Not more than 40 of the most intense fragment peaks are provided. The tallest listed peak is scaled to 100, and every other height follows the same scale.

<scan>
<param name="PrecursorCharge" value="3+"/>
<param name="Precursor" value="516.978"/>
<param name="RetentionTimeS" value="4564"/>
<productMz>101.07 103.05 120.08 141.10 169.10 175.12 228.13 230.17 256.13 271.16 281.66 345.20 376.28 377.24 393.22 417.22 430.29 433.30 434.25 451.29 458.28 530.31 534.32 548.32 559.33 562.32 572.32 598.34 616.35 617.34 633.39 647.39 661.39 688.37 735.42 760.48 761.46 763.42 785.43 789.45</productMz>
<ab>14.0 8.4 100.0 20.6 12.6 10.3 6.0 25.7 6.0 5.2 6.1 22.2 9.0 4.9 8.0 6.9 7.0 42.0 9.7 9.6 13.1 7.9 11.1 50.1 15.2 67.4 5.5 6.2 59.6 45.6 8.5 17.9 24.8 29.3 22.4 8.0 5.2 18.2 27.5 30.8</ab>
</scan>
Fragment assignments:
376.28 → y1 +K(tmt)
433.30 → y2 +G
548.32 → y3 +D
647.39 → y4 +V
760.48 → y5 +L
377.24 → b1 +(tmt)-F
562.32 → b3 +GQ
661.39 → b4 +V
789.45 → b5 +Q
534.32 → a3
633.39 → a4
228.13 → internal QV
101.07 → imm(Q)
120.08 → imm(F)
230.17 → tag ion
Sequence: (tmt)-FGQVQLVDGK(tmt)
Posterior probability: 0.99
Runners-up: none
Calculated monoisotopic mass: 1547.9077 Da | Cleavages seen: 8 of 9 | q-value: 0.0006 | Precursor neutral mass: 1547.912 Da | Termini: one end was not made by the enzyme

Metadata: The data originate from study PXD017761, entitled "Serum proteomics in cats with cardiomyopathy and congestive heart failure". Sample origin: Felis catus. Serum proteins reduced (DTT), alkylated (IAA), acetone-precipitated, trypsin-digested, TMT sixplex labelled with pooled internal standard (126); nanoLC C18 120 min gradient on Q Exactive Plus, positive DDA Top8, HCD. The sample: material: serum. Enzyme: trypsin.